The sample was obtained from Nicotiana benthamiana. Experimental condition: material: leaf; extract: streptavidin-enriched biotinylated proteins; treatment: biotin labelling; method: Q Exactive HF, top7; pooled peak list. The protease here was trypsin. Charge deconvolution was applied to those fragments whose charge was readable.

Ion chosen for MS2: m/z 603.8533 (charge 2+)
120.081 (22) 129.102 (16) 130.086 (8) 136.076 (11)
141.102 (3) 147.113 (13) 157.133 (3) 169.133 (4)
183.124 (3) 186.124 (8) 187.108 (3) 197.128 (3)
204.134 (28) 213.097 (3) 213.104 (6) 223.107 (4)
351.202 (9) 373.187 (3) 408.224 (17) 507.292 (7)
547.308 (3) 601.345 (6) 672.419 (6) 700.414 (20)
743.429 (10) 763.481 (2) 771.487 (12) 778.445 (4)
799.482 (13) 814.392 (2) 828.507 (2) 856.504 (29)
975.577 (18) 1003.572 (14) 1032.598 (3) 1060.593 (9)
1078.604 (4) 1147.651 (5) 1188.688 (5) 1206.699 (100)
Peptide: [Delta:H(2)C(2)]-RFVTAVVGFGK
How sure: more likely than not
Fragment matches: 1206.699 is prec | 856.504 is b8 | 204.134 is y2 | 120.081 is immonium F | 700.414 is b6 | 975.577 is a9 | 408.224 is y4 | 129.102 is y1-H2O | 1003.572 is b9 | 147.113 is y1 | 799.482 is b7 | 771.487 is a7 | 351.202 is y3 | 1060.593 is b10 | 186.124 is y2-H2O | 130.086 is y1-NH3 | 507.292 is y5 | 672.419 is a6 | 601.345 is b5 | 778.445 is y8 | 1032.598 is a10 | 183.124 is b1 | 187.108 is y2-NH3 | 828.507 is a8